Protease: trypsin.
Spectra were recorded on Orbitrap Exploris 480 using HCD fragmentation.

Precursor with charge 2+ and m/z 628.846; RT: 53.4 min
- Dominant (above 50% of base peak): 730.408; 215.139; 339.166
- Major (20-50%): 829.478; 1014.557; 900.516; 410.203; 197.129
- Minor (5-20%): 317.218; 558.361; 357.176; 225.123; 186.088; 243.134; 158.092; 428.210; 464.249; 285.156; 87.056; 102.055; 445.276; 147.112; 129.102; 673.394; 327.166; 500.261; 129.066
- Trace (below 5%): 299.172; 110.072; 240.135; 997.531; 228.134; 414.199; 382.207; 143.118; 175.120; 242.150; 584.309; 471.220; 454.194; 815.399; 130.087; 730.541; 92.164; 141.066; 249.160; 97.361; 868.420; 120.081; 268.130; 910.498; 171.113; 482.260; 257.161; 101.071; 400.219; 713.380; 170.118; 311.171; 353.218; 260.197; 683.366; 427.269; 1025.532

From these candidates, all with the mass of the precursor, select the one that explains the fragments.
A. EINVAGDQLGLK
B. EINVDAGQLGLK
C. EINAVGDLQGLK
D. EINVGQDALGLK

Final answer: C, EINAVGDLQGLK. Matching the b and y ions to the spectrum gives 11 for A, 8 for B, 14 for C and 7 for D.

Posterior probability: 0.99
Peaks accounted for:
mz,ion
87.056,immonium N
101.071,immonium Q
102.055,a1
129.102,y1-H2O
130.087,y1-NH3
143.118,int. AV-CO
147.112,y1
158.092,int. NA-CO
171.113,int. AV
186.088,int. NA
215.139,a2
225.123,b2-H2O
228.134,int. IN
242.150,int. LQ
243.134,b2
260.197,y2
285.156,int. NAV
299.172,int. INA
317.218,y3
339.166,b3-H2O
357.176,b3
400.219,a4
410.203,b4-H2O
414.199,int. GDLQ
427.269,y4-H2O
428.210,b4
445.276,y4
558.361,y5
584.309,b6
673.394,y6
713.380,y7-NH3
730.408,y7
829.478,y8
900.516,y9
997.531,y10-NH3
1014.557,y10